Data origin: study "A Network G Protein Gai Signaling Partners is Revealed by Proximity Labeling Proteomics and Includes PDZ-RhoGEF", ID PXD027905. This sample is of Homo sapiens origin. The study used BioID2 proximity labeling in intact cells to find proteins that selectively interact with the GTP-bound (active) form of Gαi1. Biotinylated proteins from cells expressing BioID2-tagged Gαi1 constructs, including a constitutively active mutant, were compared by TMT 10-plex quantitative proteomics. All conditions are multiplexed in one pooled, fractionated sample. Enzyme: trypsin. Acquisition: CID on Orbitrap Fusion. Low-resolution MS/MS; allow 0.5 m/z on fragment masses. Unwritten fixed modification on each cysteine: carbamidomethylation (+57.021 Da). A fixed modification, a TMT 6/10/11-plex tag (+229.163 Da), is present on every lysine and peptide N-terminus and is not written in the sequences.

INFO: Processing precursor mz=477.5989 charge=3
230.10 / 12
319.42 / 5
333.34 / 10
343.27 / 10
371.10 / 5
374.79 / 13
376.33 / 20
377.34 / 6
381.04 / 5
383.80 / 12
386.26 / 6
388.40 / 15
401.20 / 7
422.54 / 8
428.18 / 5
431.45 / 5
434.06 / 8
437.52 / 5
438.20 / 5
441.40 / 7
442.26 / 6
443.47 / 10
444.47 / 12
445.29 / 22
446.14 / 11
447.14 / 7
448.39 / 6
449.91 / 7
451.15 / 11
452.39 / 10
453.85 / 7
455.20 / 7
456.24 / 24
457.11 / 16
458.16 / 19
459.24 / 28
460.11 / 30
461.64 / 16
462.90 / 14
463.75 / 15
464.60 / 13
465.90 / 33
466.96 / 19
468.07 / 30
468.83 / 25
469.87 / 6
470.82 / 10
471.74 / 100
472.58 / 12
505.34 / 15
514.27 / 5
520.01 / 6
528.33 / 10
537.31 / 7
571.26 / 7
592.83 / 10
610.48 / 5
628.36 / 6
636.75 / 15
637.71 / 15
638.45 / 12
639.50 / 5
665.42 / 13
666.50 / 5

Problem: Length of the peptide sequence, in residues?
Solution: 8 residues long.

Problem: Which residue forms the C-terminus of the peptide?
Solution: It is lysine (K).

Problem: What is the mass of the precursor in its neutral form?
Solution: (m/z − 1.00728) × 3 = 1429.775 Da.

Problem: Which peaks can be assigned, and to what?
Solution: 376.33 (y1 +K) | 505.34 (y2 +E) | 665.42 (y3 +C) | 343.27 (b1 +L) | 537.31 (b3 +HG) | 638.45 (b4 +T) | 383.80 (b5²⁺ +Q) | 463.75 (b6²⁺ +C) | 528.33 (b7²⁺ +E) | 471.74 (p-H2O³⁺) | 377.34 (y1+i) | 639.50 (b4+i) | 666.50 (y3+i)

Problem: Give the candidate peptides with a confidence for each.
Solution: LHGTQCEK
P(correct): 99%